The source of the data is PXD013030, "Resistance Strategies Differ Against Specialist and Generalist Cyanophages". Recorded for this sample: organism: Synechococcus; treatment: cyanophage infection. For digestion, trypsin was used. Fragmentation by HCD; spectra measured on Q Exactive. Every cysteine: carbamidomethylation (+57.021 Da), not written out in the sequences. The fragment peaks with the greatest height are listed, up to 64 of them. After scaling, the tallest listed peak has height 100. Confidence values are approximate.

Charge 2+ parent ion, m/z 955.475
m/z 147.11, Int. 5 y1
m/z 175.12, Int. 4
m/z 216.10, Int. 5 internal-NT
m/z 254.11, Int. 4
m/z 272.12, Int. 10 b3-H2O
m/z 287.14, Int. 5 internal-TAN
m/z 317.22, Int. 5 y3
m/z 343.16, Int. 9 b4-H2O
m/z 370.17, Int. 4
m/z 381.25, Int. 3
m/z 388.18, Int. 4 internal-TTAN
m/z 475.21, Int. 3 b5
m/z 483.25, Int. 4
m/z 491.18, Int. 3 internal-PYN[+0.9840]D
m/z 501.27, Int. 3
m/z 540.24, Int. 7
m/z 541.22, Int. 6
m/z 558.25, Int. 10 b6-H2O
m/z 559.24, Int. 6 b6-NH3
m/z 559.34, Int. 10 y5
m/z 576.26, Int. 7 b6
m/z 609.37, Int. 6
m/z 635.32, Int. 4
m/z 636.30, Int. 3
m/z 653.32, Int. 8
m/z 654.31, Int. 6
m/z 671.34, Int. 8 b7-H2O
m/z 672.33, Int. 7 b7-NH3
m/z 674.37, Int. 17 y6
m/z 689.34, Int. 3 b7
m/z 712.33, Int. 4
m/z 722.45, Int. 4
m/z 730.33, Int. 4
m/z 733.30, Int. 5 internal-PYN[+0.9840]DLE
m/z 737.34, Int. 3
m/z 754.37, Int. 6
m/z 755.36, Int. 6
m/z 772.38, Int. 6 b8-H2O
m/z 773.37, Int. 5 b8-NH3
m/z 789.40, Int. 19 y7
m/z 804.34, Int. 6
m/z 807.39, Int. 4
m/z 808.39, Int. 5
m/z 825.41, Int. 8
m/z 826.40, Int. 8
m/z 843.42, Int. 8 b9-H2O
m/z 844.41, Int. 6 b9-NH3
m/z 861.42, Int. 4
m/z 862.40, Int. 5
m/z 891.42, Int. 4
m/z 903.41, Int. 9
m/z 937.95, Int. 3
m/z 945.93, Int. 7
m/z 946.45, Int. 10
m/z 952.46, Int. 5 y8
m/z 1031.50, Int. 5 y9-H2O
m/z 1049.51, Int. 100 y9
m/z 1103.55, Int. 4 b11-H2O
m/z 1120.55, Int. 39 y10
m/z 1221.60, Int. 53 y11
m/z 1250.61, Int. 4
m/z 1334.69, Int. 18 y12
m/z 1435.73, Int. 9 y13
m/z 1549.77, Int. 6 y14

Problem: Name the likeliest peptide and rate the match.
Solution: STTANTLTAPYN[+0.9840]DLEAVK
ID confidence: 0.99

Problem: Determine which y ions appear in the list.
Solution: y1, y3, y5, y6, y7, y8, y9, y10, y11, y12, y13 and y14.

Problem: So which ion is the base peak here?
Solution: The ion y9 gives the peak at m/z 1049.51; it corresponds to the last 9 residues (PYNDLEAVK), charge 1+.